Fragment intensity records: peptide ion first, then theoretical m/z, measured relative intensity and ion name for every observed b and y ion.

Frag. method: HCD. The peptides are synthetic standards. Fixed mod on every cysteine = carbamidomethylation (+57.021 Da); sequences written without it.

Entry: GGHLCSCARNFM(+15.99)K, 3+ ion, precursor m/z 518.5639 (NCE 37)
(115.050 3) b2
(147.113 45) y1
(252.109 100) b3
(294.148 5) y2
(365.193 21) b4
(500.216 25) b9 2+
(515.234 4) y8 2+
(525.224 6) b5
(557.237 37) b10 2+
(595.249 13) y9 2+
(612.256 6) b6
(630.772 11) b11 2+
(651.791 5) y10 2+
(1029.460 6) y8

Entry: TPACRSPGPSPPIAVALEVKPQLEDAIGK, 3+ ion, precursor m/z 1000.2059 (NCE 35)
(147.113 26) y1
(199.108 15) b2
(204.134 53) y2
(270.145 8) b3
(317.218 16) y3
(373.208 18) y7 2+
(388.255 13) y4
(503.282 16) y5
(506.237 14) b10 2+
(554.764 24) b11 2+
(586.277 13) b5
(603.290 36) b12 2+
(632.325 8) y6
(659.832 38) b13 2+
(673.309 16) b6
(695.351 66) b14 2+
(744.885 35) b15 2+
(745.409 28) y7
(780.404 34) b16 2+
(827.383 20) b8
(836.946 12) b17 2+
(901.467 13) b18 2+
(970.520 100) y9
(1011.468 60) b10
(1098.615 23) y10
(1197.684 17) y11
(1326.726 16) y12
(1341.700 10) b26 2+
(1389.694 8) b14
(1439.810 12) y13
(1488.763 10) b15
(1510.848 19) y14
(1680.953 7) y16

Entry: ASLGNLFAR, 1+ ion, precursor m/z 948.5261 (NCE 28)
(175.119 100) y1
(393.224 17) y3
(443.225 21) b5
(506.309 15) y4
(556.309 46) b6
(677.373 10) y6
(703.377 21) b7
(774.414 13) b8
(790.457 9) y7
(877.489 10) y8

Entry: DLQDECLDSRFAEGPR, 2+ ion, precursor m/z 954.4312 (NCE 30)
(175.119 5) y1
(229.118 2) b2
(329.193 44) y3
(357.177 2) b3
(458.236 2) y4
(460.241 46) y8 2+
(472.204 3) b4
(529.273 2) y5
(601.246 3) b5
(654.312 18) y11 2+
(676.341 6) y6
(718.833 76) y12 2+
(761.277 3) b6
(776.346 6) y13 2+
(840.376 2) y14 2+
(896.918 100) y15 2+
(919.474 34) y8
(989.388 8) b8
(1232.521 1) b10
(1450.627 3) b12
(1579.669 19) b13
(1636.691 1) b14

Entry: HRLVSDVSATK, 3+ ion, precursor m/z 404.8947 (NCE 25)
(147.113 33) y1
(147.587 4) b2 2+
(203.618 2) y4 2+
(204.129 9) b3 2+
(248.160 18) y2
(253.153 3) y5 2+
(253.664 22) b4 2+
(294.167 4) b2
(297.180 14) b5 2+
(310.666 1) y6 2+
(319.198 8) y3
(354.182 2) y7 2+
(354.693 100) b6 2+
(404.227 40) b7 2+
(406.230 48) y4
(407.251 3) b3
(447.743 43) b8 2+
(460.258 2) y9 2+
(483.262 22) b9 2+
(505.298 22) y5
(506.320 9) b4
(533.786 12) b10 2+
(538.309 12) y10 2+
(593.352 3) b5
(620.325 15) y6
(707.357 22) y7
(708.379 30) b6
(806.425 1) y8
(807.447 9) b7
(894.479 5) b8
(919.509 1) y9
(965.516 8) b9

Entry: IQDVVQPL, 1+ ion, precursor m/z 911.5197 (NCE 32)
(132.102 13) y1
(229.155 32) y2
(242.150 40) b2
(357.177 100) b3
(456.245 48) b4
(555.314 13) b5
(683.372 3) b6
(780.425 1) b7

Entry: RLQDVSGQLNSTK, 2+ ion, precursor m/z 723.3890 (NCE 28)
(147.113 39) y1
(248.160 45) y2
(335.193 55) y3
(398.251 10) b3
(442.733 12) b8 2+
(449.235 45) y4
(499.275 11) b9 2+
(513.278 100) b4
(556.296 12) b10 2+
(562.320 26) y5
(599.812 27) b11 2+
(612.346 47) b5
(690.378 2) y6
(699.378 32) b6
(747.400 12) y7
(756.400 20) b7
(834.432 16) y8
(884.458 94) b8
(933.500 70) y9
(997.543 75) b9
(1048.527 9) y10
(1111.585 58) b10
(1198.617 39) b11
(1289.670 6) y12
(1299.665 37) b12

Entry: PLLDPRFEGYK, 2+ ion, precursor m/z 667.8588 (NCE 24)
(147.113 7) y1
(211.144 20) b2
(324.228 6) b3
(367.198 12) y3
(439.255 78) b4
(448.735 16) y7 2+
(562.790 10) y9 2+
(594.806 4) b10 2+
(619.332 10) y10 2+
(896.462 100) y7
(968.520 9) b8
(1011.489 8) y8
(1025.542 4) b9
(1124.573 12) y9
(1188.605 9) b10
(1237.658 2) y10

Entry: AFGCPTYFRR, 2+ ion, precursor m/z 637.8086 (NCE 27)
(175.119 100) y1
(219.113 67) b2
(276.134 30) b3
(420.230 82) y6 2+
(436.165 50) b4
(500.245 15) y7 2+
(528.756 94) y8 2+
(602.290 34) y9 2+
(839.452 97) y6
(1056.504 20) y8
(1100.498 67) b9